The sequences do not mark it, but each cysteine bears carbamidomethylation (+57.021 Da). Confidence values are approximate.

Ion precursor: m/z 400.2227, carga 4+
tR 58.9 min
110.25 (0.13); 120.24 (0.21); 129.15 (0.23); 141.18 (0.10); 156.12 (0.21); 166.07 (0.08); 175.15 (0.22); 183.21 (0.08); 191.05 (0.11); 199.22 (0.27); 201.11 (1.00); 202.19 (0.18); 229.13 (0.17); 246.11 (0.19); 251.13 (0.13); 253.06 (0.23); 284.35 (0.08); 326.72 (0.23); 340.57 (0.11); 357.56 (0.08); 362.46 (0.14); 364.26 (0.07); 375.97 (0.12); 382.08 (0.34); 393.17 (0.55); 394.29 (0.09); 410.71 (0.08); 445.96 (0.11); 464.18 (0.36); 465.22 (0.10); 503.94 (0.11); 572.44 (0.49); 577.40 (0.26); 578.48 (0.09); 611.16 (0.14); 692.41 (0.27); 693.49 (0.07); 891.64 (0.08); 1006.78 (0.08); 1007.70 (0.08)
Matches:
- DIILHDAKDLAFAR, 99%
Elemental formula: C72H116N20O21 | Matched intensity: 61% | Bond coverage: 11 of 13 | Source protein: Glycine--tRNA ligase beta subunit (glyS, B7KUK7) | Protein positions: 226-239 | Taxon: Methylorubrum extorquens | Measured neutral mass: 1596.862 Da
What each peak is: 120.24: imm. F, 175.15: y1, 201.11: a2, 229.13: b2, 246.11: y2, 382.08: y10+++, 393.17: y3, 394.29: y3 iso1, 410.71: y7++, 464.18: y4, 465.22: y4 iso1, 503.94: y9++, 572.44: y10++, 577.40: y5, 578.48: y5 iso1, 692.41: y6, 693.49: y6 iso1, 891.64: y8

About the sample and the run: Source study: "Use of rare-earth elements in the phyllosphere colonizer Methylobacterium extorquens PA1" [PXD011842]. This one is from Methylorubrum extorquens PA1. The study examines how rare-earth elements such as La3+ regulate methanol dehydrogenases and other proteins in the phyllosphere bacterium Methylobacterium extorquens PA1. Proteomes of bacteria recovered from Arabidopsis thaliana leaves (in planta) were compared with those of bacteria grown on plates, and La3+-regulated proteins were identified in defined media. Experimental condition: strain: PA1; material: bacterial cells. Digestion enzyme: trypsin. Instrument: Orbitrap Fusion; fragmentation: HCD. MS2 resolution: low (0.5 m/z tolerance).